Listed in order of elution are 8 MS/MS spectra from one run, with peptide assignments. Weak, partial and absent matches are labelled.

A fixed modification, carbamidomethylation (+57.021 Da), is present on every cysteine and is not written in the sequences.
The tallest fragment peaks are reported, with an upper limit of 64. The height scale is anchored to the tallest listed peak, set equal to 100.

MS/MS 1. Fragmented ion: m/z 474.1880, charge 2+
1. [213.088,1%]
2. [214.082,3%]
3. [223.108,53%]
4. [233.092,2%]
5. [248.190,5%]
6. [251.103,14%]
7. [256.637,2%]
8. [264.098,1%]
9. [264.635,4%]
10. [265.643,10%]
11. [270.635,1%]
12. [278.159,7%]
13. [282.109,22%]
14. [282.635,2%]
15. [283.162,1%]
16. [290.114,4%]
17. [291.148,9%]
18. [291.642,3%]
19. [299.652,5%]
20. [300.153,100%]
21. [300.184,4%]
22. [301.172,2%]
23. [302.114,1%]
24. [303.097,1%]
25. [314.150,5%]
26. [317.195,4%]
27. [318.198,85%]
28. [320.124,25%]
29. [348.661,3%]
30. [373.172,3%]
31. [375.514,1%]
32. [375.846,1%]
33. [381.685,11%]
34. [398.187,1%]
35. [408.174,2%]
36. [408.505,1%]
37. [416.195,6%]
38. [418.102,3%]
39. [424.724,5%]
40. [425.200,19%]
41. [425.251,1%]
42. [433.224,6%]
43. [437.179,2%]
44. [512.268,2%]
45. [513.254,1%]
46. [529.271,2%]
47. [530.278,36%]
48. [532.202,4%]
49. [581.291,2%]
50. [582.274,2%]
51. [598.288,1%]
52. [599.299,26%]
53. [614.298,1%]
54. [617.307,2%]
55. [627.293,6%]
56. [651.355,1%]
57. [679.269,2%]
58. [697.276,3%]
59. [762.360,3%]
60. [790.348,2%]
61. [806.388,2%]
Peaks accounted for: internal-PD = 213.09 | a_2+ = 223.11 | b_2-H2O+ = 233.09 | b_2+ = 251.10 | y_4-H2O++ = 256.64 | y_4++ = 265.64 | y_5-H3PO4++ = 300.15 | y_2-NH3+ = 301.17 | y_2+ = 318.20 | b_3-H3PO4+ = 320.12 | y_6-H3PO4++ = 381.69 | y_3-NH3+ = 416.20 | b_3+ = 418.10 | prec-H3PO4++ = 425.20 | y_3+ = 433.22 | y_4-H2O+ = 512.27 | y_4-NH3+ = 513.25 | y_4+ = 530.28 | b_5-H3PO4+ = 532.20 | y_5-H3PO4+ = 599.30 | y_5-H2O+ = 679.27 | y_5+ = 697.28 | y_6-H3PO4+ = 762.36
Best match: SYS[Phospho]PDHR[Label:13C(6)]
Assignment confidence: 0.90
Lower-ranked matches: none
Calculated mass: 946.3641 Da; Protein's organism: Homo sapiens; Measured neutral mass: 946.361 Da

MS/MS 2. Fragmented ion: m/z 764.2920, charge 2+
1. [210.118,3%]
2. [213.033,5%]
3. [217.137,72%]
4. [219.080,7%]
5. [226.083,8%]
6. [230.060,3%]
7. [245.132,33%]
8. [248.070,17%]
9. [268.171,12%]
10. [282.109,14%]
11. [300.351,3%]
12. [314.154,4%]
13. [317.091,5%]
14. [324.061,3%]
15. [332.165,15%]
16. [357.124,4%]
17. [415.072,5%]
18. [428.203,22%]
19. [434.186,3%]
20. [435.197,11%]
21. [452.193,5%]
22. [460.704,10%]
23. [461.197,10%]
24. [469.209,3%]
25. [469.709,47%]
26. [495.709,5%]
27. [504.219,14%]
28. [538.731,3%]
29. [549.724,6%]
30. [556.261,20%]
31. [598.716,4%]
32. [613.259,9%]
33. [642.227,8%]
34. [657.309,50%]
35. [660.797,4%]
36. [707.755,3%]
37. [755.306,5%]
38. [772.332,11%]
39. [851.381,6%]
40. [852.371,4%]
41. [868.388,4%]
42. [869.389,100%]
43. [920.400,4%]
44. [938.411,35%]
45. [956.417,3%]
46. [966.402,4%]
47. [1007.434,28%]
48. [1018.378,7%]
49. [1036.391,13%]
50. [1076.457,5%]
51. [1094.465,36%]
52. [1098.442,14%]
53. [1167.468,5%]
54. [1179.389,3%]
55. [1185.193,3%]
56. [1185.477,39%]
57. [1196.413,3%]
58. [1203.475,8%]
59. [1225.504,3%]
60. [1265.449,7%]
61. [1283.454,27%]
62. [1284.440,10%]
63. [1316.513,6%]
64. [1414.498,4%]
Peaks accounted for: a_2+ = 217.14 | internal-MS = 219.08 | internal-SC-H2O = 230.06 | b_2+ = 245.13 | internal-SC = 248.07 | y_2+ = 268.17 | b_3-H2O+ = 314.15 | b_3+ = 332.17 | internal-SCS[Phospho] = 415.07 | y_3+ = 428.20 | y_7++ = 435.20 | y_8-H3PO4++ = 469.71 | y_9-H3PO4++ = 549.72 | y_4+ = 556.26 | y_9++ = 598.72 | y_10++ = 642.23 | y_5+ = 657.31 | y_11++ = 707.76 | y_6-NH3+ = 755.31 | y_6+ = 772.33 | y_7-H2O+ = 851.38 | y_7-NH3+ = 852.37 | y_7+ = 869.39 | y_8-H3PO4+ = 938.41 | y_8-H2O+ = 1018.38 | y_8+ = 1036.39 | y_9-H3PO4+ = 1098.44 | y_9-NH3+ = 1179.39 | y_10-H3PO4+ = 1185.48 | y_9+ = 1196.41 | y_10-H2O+ = 1265.45 | y_10+ = 1283.45 | y_11-H3PO4+ = 1316.51 | y_11+ = 1414.50
Best match: IMSCS[Phospho]PDTQCSR[Label:13C(6)]
Assignment confidence: 0.99
Lower-ranked matches: none
Calculated mass: 1526.5660 Da; Protein's organism: Homo sapiens; Measured neutral mass: 1526.569 Da

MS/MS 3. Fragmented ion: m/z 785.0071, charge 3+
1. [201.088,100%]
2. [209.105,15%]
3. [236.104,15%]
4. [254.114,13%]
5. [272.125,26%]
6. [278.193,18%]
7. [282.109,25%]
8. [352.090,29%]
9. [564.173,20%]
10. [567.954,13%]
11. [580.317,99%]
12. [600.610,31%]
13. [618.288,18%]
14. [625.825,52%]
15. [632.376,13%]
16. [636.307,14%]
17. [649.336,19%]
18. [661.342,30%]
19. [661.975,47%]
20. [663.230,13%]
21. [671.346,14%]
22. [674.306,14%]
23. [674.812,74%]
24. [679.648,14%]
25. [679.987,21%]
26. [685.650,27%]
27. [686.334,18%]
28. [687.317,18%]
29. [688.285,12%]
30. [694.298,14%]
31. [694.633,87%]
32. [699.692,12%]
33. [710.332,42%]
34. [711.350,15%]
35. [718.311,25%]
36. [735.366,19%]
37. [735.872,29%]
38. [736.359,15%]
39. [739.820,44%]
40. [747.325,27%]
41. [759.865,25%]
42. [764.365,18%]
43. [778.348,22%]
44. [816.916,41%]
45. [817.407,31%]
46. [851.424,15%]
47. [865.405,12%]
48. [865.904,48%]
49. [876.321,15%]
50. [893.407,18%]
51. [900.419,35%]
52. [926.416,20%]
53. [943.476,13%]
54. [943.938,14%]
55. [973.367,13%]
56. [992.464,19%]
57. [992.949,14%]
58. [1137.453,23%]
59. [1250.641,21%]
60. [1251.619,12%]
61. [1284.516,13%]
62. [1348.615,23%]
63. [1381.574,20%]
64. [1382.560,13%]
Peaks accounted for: b_2+ = 201.09 | b_3-H2O+ = 254.11 | b_3+ = 272.13 | internal-PSS[Phospho] = 352.09 | internal-PSS[Phospho]PD = 564.17 | y_6+ = 580.32 | y_13-H3PO4++ = 625.83 | y_7-H3PO4+ = 649.34 | y_14-H3PO4++ = 661.34 | y_13++ = 674.81 | y_20+++ = 694.63 | y_14++ = 710.33 | y_21+++ = 718.31 | y_15++ = 759.87 | y_8-H3PO4+ = 764.37 | y_17-H3PO4++ = 816.92 | y_17++ = 865.90 | y_9-H3PO4+ = 893.41 | y_18-H3PO4++ = 900.42 | y_19-H3PO4++ = 943.94 | y_9-H2O+ = 973.37 | y_20-H3PO4++ = 992.46 | y_13-H3PO4+ = 1250.64 | y_13+ = 1348.62
Best match: AEAPSS[Phospho]PDVAPAGK[Label:2H(4)]EDS[Phospho]PSASGR[Label:13C(6)]
Assignment confidence: 0.98
Lower-ranked matches: none
Calculated mass: 2351.9917 Da; Protein's organism: Homo sapiens; Measured neutral mass: 2351.999 Da

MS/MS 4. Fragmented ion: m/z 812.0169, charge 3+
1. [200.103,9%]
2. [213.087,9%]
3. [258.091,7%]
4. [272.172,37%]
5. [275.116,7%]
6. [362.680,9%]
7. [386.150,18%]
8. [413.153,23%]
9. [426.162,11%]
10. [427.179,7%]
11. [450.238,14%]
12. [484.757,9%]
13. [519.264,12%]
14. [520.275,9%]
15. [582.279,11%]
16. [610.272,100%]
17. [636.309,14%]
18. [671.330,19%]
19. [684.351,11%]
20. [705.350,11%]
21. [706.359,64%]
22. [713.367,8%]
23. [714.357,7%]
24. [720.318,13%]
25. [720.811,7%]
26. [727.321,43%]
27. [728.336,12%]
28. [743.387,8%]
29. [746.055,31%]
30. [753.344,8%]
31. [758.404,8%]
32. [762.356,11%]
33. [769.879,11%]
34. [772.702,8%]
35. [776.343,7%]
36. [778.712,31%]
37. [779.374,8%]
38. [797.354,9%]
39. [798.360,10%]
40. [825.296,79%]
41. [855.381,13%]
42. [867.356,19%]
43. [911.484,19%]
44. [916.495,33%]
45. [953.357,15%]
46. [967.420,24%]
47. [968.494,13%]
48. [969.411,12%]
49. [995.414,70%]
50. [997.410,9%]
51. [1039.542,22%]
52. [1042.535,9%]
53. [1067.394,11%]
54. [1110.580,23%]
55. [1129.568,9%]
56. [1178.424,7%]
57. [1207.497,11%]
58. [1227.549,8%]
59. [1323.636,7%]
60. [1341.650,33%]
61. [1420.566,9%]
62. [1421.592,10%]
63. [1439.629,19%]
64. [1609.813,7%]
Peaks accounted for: internal-PCQ = 386.15 | b_4+ = 450.24 | a_5+ = 582.28 | b_5+ = 610.27 | y_13-H3PO4++ = 671.33 | y_6+ = 706.36 | y_13++ = 720.32 | b_7+ = 867.36 | y_8+ = 916.50 | a_8+ = 967.42 | b_8+ = 995.41 | y_10-H3PO4+ = 1042.54 | y_11-H3PO4+ = 1129.57 | b_10+ = 1207.50 | y_11+ = 1227.55 | y_13-H3PO4+ = 1341.65 | b_13-H3PO4+ = 1420.57 | y_13+ = 1439.63
Best match: R[Label:13C(6)]SEACPCQPDSGS[Phospho]PLPAEEEK[Label:2H(4)]
Assignment confidence: 0.80
Lower-ranked matches: R[Label:13C(6)]SEACPCQPDS[Phospho]GSPLPAEEEK[Label:2H(4)] 0.05
The site of the modification is ambiguous.
Protein's organism: Homo sapiens; Measured neutral mass: 2433.029 Da

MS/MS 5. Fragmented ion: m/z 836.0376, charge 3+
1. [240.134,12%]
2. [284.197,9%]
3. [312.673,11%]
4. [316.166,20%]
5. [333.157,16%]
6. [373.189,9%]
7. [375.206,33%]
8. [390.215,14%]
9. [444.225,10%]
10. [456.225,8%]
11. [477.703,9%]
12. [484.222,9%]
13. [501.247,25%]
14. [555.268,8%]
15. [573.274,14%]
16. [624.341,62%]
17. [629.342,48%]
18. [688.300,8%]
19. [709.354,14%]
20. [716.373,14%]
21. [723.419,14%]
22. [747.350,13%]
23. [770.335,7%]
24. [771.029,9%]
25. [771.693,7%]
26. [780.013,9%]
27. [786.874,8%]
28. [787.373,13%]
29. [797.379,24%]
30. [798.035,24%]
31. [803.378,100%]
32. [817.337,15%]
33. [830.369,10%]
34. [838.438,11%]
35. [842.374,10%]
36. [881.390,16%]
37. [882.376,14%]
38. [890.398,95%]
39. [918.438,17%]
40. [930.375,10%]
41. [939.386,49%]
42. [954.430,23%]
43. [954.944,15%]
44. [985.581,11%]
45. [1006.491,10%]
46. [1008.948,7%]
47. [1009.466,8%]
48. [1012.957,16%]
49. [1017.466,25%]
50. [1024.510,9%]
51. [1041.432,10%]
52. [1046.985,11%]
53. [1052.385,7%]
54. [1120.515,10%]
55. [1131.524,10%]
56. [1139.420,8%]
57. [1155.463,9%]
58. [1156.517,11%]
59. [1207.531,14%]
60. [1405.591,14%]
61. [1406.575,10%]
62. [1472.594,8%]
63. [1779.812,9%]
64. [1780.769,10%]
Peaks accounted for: b_3+ = 316.17 | internal-FGQ = 333.16 | b_4+ = 373.19 | y_3+ = 375.21 | y_4-H3PO4+ = 444.23 | y_8-H3PO4++ = 477.70 | b_5-NH3+ = 484.22 | b_5+ = 501.25 | y_5-H3PO4+ = 573.27 | b_6+ = 629.34 | y_6-H3PO4+ = 688.30 | y_20+++ = 780.01 | prec-H3PO4+++ = 803.38 | y_7-H3PO4+ = 817.34 | prec-NH3+++ = 830.37 | y_16-H3PO4++ = 890.40 | b_17++ = 918.44 | y_16-H2O++ = 930.38 | y_16++ = 939.39 | b_19-H3PO4++ = 1017.47 | y_9-H3PO4+ = 1041.43 | y_19-H3PO4++ = 1046.99 | y_8+ = 1052.39 | y_20-H3PO4++ = 1120.52 | b_21-H3PO4++ = 1131.52 | y_9+ = 1139.42 | y_10-H3PO4+ = 1155.46 | y_13-H3PO4+ = 1472.59 | y_16-H3PO4+ = 1779.81
Best match: PAFGQKPPLSTENSHEDES[Phospho]PMK
Assignment confidence: 0.99
Lower-ranked matches: none
Calculated mass: 2505.0883 Da; Protein's organism: Homo sapiens; Measured neutral mass: 2505.091 Da

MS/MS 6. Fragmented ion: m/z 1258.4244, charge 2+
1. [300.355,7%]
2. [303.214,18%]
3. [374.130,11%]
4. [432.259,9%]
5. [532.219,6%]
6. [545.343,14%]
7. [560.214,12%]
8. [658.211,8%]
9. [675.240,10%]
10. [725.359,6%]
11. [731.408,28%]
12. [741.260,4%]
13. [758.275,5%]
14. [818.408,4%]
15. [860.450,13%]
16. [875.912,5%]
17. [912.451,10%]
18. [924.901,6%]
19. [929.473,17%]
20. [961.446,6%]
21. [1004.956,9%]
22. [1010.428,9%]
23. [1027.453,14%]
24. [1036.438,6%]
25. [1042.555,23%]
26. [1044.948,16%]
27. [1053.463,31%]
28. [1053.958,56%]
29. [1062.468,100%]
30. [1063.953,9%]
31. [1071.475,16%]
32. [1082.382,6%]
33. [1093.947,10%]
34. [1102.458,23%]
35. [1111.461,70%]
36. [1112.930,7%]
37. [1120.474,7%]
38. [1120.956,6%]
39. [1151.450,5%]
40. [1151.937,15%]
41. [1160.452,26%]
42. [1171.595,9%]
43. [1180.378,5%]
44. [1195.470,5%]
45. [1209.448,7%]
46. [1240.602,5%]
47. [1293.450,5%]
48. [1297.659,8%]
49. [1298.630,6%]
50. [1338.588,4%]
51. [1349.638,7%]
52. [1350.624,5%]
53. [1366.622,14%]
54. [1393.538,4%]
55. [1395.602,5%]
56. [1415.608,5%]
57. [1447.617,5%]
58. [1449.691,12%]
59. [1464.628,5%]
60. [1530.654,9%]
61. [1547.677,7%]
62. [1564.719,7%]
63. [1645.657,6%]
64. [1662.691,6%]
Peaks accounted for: y_2+ = 303.21 | b_4+ = 374.13 | y_3+ = 432.26 | a_5+ = 532.22 | y_4+ = 545.34 | b_5+ = 560.21 | b_6-NH3+ = 658.21 | b_6+ = 675.24 | y_6+ = 731.41 | b_7-H3PO4+ = 758.28 | y_7+ = 860.45 | y_8-H3PO4+ = 929.47 | y_8-NH3+ = 1010.43 | y_8+ = 1027.45 | y_9-H3PO4+ = 1042.56 | y_19-H3PO4++ = 1151.94 | y_10-H3PO4+ = 1171.60 | prec-H3PO4++ = 1209.45 | y_11-H3PO4+ = 1338.59 | y_12-H3PO4+ = 1395.60
Best match: DSGNWDT[Phospho]S[Phospho]GS[Phospho]ELS[Phospho]EGELEKR
Assignment confidence: 0.98
Lower-ranked matches: none
Calculated mass: 2514.8268 Da; Protein's organism: Homo sapiens; Measured neutral mass: 2514.834 Da

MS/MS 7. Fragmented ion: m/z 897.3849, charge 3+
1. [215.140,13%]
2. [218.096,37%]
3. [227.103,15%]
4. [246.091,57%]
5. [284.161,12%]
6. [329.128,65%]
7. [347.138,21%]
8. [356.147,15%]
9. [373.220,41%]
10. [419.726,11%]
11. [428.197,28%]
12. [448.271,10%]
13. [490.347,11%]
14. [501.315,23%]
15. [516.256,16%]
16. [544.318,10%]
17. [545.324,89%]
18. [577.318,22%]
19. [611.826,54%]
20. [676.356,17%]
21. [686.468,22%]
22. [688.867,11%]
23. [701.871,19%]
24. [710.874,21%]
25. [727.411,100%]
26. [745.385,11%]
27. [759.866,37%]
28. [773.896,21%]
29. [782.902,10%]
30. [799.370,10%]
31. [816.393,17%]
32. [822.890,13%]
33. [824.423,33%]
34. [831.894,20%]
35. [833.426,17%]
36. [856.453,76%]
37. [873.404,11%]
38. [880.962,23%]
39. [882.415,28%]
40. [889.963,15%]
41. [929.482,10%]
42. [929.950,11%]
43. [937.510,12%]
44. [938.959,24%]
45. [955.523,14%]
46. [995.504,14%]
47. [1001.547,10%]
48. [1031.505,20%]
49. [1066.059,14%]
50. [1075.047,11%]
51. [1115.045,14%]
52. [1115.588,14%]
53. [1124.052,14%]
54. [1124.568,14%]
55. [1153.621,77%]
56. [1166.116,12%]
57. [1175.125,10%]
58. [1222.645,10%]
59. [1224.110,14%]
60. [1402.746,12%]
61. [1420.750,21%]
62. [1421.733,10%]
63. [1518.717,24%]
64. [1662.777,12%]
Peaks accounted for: b_2+ = 215.14 | b_3-H3PO4+ = 284.16 | y_4+ = 448.27 | y_9++ = 516.26 | y_5+ = 545.32 | y_9+ = 1031.51
Best match: TLS[Phospho]VAAAFNEDEDSEPEEMPPEAK[Label:2H(4)]
Assignment confidence: 0.65
Lower-ranked matches: TLSVAAAFNEDEDS[Phospho]EPEEMPPEAK[Label:2H(4)] 0.15
The site of the modification is ambiguous.
Measured neutral mass: 2689.133 Da

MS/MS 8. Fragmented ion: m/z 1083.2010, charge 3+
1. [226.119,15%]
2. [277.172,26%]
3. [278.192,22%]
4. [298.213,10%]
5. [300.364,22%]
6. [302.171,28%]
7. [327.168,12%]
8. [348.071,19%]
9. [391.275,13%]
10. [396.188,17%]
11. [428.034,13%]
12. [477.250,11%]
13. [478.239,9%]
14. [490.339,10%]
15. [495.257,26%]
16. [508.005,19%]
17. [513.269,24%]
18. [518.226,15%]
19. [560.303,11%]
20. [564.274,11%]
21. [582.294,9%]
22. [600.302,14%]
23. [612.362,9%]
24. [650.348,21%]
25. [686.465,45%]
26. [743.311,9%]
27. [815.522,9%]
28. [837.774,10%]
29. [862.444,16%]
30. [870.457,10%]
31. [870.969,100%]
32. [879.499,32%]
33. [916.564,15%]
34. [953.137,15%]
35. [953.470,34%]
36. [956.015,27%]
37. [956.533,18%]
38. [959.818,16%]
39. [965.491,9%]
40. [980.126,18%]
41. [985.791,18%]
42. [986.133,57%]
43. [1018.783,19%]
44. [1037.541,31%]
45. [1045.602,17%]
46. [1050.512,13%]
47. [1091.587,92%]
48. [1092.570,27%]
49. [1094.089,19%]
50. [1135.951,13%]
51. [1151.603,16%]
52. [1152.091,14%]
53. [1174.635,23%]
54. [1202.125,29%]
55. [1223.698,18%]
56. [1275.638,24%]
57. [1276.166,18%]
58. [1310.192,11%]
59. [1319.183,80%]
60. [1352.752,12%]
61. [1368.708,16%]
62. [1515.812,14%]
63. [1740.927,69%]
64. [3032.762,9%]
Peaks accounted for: internal-PQ = 226.12 | b_4-H3PO4+ = 327.17 | b_6-H3PO4+ = 513.27 | internal-PQYE = 518.23 | b_7-H3PO4+ = 600.30 | y_11++ = 612.36 | internal-PQYEK[Label:2H(4)] = 650.35 | y_15-NH3++ = 862.44 | y_15++ = 870.97 | y_8+ = 879.50 | y_17++ = 956.02 | y_18++ = 1037.54 | y_10+ = 1091.59 | y_19++ = 1094.09 | y_20++ = 1151.60 | y_21++ = 1202.13 | y_11+ = 1223.70 | y_22++ = 1275.64 | y_23-H2O++ = 1310.19 | y_23++ = 1319.18 | y_12+ = 1352.75 | y_24++ = 1368.71 | y_13+ = 1515.81 | y_15+ = 1740.93
Best match: GSLS[Phospho]SVSFTDIYGLPQYEK[Label:2H(4)]PDAEGSQLLR[Label:13C(6)]
Assignment confidence: 0.45
Lower-ranked matches: GS[Phospho]LSSVSFTDIYGLPQYEK[Label:2H(4)]PDAEGSQLLR[Label:13C(6)] 0.40; GSLSS[Phospho]VSFTDIYGLPQYEK[Label:2H(4)]PDAEGSQLLR[Label:13C(6)] 0.15
The site of the modification is ambiguous.
Protein's organism: Homo sapiens; Measured neutral mass: 3246.581 Da

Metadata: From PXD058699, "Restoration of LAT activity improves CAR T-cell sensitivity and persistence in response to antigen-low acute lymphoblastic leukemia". Source organism: Homo sapiens. Experimental condition: strain: Jurkat (CD22BBz CAR clone) co-incubated with NALM6; material: cells; time: 15 min co-incubation; extract: phosphopeptides (TiO2 and Fe-NTA enrichment); fraction: high pH fraction 6. Enzymatic digestion was performed using trypsin. MS/MS on Q Exactive HF-X, fragmentation by HCD.